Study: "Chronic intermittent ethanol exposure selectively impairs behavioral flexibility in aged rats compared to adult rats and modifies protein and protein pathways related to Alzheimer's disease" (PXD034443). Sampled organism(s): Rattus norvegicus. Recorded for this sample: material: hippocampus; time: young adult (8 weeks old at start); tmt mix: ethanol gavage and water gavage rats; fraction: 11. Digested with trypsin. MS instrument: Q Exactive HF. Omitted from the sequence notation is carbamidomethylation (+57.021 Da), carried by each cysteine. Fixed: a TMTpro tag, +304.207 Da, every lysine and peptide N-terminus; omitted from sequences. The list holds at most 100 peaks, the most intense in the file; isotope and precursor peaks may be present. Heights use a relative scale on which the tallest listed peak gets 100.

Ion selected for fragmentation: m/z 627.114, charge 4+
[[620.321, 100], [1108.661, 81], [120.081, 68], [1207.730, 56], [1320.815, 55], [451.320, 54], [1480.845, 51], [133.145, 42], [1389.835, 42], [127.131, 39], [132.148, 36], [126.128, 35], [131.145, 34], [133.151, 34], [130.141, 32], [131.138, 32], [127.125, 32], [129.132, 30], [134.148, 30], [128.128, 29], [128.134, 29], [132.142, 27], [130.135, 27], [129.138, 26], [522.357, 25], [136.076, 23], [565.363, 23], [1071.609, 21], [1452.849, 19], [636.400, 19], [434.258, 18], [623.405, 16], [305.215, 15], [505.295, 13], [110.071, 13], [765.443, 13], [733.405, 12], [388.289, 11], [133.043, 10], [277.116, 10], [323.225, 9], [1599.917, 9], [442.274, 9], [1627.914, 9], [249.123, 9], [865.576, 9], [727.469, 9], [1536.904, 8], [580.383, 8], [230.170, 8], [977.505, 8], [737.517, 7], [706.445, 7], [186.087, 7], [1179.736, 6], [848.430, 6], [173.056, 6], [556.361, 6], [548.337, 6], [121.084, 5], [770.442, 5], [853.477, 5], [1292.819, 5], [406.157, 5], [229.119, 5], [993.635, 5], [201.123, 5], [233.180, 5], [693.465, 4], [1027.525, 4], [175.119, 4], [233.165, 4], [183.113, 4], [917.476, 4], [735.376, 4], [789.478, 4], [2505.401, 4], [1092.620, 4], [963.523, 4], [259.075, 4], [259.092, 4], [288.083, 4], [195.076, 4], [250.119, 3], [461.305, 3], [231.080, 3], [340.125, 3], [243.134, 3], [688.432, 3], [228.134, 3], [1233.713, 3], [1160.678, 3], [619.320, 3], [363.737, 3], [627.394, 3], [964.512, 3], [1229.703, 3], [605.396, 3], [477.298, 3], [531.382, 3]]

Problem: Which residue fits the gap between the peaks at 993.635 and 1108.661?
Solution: A residue mass of 115.027, that of aspartate (D), matches the observed gap of 115.026.

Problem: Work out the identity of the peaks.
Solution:
y1 451.320
y2 565.363
y3 636.400
y4 765.443
b1 737.517
b2 865.576
b3 993.635
b4 1108.661
b5 1207.730
b6 1320.815
b7 1480.845
b8 1627.914
y2-NH3 548.337
a5 1179.736
a6 1292.819
a7 1452.849
a8 1599.917
AN internal 186.087
LE internal 243.134
F immonium 120.081
C(cam) immonium 133.043
intact tag 305.215
reporter ion 126.128
reporter ion 127.125
reporter ion 127.131
reporter ion 128.128
reporter ion 128.134
reporter ion 129.132
reporter ion 129.138
reporter ion 130.135
reporter ion 130.141
reporter ion 131.138
reporter ion 131.145
reporter ion 132.142
reporter ion 132.148
reporter ion 133.145
reporter ion 133.151
reporter ion 134.148
F immonium 13C 121.084

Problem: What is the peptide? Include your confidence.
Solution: KQQDVLCFLEANK - 99%

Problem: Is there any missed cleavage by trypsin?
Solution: Total missed: 1 (after K1).

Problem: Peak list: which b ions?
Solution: b1, b2, b3, b4, b5, b6, b7 and b8.

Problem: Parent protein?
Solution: SH3 domain-binding glutamic acid-rich-like protein 1 (Sh3bgrl, A0A8I6GHH3), residues 145 to 157; it is shared, with other genes numbering 1.